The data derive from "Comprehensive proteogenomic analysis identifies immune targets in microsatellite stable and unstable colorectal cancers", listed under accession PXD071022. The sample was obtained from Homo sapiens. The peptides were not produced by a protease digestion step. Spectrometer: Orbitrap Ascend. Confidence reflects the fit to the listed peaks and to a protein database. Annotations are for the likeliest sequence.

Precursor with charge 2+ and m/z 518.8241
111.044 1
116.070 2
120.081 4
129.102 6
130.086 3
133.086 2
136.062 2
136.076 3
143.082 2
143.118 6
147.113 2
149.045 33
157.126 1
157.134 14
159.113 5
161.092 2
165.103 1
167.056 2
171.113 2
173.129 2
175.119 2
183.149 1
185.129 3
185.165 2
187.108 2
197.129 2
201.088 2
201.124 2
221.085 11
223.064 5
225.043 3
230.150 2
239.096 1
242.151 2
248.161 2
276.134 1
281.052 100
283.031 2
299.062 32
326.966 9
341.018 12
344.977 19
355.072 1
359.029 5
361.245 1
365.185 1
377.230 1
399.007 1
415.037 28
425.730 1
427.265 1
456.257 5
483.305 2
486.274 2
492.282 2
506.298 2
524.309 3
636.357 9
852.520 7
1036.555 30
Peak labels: y1 +K (147.113), y2 +T (248.161), y3 +I (361.245), y4 +Y (524.309), y6^2 +TK (377.230), y7 +V (852.520), y8^2 +I (483.305), b2 +AI (185.129), y1-H2O (129.102), y1-NH3 (130.086), y2-H2O (230.150), y4-H2O (506.298), a2 (157.134), imm Y (136.076)
Likeliest peptide: AIVTKYITK
Chance of being right: 0.90
Modifications: none
Monoisotopic mass: 1035.6328 Da
Mass error: +0.8 ppm
Bond coverage: 7 of 8
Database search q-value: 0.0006
From protein: RNA-binding protein RO60 (RO60, P10155)
Taxon: Homo sapiens
Order taken from the database: T4-K5